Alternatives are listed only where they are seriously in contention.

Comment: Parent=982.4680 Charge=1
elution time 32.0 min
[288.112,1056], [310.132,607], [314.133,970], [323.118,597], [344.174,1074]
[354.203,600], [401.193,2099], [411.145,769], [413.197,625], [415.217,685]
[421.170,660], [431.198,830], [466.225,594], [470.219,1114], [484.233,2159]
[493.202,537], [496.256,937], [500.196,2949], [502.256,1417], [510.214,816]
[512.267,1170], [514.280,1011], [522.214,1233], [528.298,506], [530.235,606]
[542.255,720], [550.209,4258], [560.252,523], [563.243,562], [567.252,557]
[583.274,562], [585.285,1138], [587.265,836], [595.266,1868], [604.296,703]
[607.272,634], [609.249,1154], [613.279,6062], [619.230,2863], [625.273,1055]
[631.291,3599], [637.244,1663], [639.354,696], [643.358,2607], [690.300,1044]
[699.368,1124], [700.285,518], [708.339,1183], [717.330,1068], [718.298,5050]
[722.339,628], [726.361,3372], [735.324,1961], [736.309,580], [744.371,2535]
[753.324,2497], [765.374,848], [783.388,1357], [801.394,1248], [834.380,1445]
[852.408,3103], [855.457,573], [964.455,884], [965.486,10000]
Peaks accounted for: b3 = 288.112, int LTE = 344.174, b4 = 401.193, int EALT = 415.217, b5-H2O = 484.233, b5 = 502.256, b6-H2O = 613.279, b6 = 631.291, b7-H2O = 726.361, b7 = 744.371, b8-H2O = 783.388, b8 = 801.394, p-H2O = 964.455
Rank 1: SEALTELGY [0.95]
Modifications: none | Formula: C43H67N9O17 | Error: -4.9 ppm | Bond coverage: 6 of 8 | Protein: Serine hydroxymethyltransferase, cytosolic (SHMT1, P34896) | Position in protein: 339-347 | Species: Homo sapiens

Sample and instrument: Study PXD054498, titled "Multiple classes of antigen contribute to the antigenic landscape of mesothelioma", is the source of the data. The analysed material came from Homo sapiens. Sample conditions: material: pleural effusion cells; clinical group: epithelioid malignant pleural mesothelioma; extract: HLA class I peptides (W6/32 immunoprecipitation). Was there a digestion step? No, the peptides were measured without protease treatment. MS/MS acquired on Bruker Daltonics timsTOF series.